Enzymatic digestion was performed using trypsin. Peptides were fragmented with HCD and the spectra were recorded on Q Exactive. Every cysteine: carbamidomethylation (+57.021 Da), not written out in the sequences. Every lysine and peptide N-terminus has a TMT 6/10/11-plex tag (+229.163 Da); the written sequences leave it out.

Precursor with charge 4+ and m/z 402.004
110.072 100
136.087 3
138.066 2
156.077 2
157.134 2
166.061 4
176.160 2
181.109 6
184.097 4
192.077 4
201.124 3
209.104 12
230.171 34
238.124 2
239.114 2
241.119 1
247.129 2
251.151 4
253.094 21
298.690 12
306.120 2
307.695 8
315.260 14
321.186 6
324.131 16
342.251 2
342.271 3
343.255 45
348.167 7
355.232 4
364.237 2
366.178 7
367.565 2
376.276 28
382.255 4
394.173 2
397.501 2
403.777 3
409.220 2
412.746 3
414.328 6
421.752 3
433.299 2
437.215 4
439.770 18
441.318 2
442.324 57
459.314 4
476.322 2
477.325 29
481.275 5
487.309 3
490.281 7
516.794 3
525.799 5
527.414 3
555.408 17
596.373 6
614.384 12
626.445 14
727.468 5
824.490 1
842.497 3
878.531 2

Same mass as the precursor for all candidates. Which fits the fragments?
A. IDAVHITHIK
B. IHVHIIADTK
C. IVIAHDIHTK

IVIAHDIHTK, labeled C. b and y ions with a match: 6 for A, 3 for B and 17 for C.

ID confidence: high
Ions assigned: y1 +K = 376.276, y2 +T = 477.325, y3 +H = 614.384, y3(2+) = 307.695, y4 +I = 727.468, y4(2+) = 364.237, y5 +D = 842.497, y5(2+) = 421.752, y6(2+) +H = 490.281, y7(2+) +A = 525.799, b1 +I = 343.255, b2 +V = 442.324, b3 +I = 555.408, b4 +A = 626.445, b5(2+) +H = 382.255, b6 +D = 878.531, b6(2+) = 439.770, y2-H2O = 459.314, y3-H2O = 596.373, y3-H2O(2+) = 298.690, y4-H2O(2+) = 355.232, y5-H2O = 824.490, y5-H2O(2+) = 412.746, y6-H2O(2+) = 481.275, y7-H2O(2+) = 516.794, b7-H2O(2+) = 487.309, a1 = 315.260, a2 = 414.328, a3 = 527.414, precursor-H2O(4+) = 397.501, internal AH-CO = 181.109, internal AH = 209.104, internal HT = 239.114, internal IH = 251.151, internal HD = 253.094, internal AHD = 324.131, internal HDI = 366.178, internal IAHD = 437.215, imm H = 110.072, cleaved tag = 230.171